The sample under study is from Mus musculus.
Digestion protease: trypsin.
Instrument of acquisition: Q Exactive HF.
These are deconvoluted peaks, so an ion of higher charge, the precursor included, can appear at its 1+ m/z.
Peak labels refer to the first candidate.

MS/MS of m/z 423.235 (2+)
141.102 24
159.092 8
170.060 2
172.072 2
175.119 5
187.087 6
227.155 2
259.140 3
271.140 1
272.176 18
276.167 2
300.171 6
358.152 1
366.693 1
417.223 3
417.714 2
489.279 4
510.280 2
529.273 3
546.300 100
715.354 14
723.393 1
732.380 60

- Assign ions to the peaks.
  159.092	immonium W
172.072	GN internal
175.119	y_1
259.140	y_2-NH3
271.140	GNV internal
272.176	a_2
276.167	y_2
300.171	b_2
358.152	WGN internal
366.693	y_6++
489.279	y_4
529.273	y_5-NH3
546.300	y_5
715.354	y_6-NH3
732.380	y_6

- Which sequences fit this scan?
    IWGNVTR: 99%